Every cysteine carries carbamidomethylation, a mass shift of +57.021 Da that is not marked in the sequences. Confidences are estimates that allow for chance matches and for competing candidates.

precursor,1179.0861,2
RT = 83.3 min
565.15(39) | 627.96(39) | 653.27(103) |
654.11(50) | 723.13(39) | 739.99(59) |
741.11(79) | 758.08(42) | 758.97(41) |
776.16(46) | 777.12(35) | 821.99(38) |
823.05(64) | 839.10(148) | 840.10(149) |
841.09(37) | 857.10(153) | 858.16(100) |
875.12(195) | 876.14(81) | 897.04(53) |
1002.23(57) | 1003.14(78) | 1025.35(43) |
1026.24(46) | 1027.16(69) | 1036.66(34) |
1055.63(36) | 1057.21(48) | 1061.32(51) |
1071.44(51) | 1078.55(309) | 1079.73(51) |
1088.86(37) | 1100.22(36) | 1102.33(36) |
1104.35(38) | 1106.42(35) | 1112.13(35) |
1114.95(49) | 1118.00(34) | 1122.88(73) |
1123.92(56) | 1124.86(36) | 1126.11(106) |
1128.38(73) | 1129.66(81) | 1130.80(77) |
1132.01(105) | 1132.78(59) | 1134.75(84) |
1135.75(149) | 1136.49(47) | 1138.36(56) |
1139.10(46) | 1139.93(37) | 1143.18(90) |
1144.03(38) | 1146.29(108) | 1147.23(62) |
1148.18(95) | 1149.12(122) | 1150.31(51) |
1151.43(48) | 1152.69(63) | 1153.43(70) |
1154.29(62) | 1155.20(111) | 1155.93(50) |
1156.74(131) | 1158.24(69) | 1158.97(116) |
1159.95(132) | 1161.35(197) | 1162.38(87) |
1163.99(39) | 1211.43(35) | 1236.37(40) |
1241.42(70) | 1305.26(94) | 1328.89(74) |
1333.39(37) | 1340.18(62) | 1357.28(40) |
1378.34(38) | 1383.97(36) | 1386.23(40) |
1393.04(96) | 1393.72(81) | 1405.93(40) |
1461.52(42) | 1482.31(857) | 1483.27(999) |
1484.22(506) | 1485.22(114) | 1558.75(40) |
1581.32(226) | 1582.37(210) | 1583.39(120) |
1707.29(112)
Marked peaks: 565.15 [y5], 758.08 [b7-H2O], 776.16 [b7], 857.10 [b8-H2O], 875.12 [b8], 876.14 [b8 M+1], 897.04 [y8], 1025.35 [y9], 1128.38 [b11-H2O], 1135.75 [y20 2+], 1146.29 [b11], 1147.23 [b11 M+1], 1211.43 [y10], 1482.31 [y13], 1581.32 [y14], 1582.37 [y14 M+1]
Sequences that fit:
* SSTSWNIVPSSWQFGQTFIGK	0.80
Neutral mass: 2356.158 Da

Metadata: Digestion was done with trypsin. The peptide ions were fragmented by CID. MS2 resolution: low (0.5 m/z tolerance).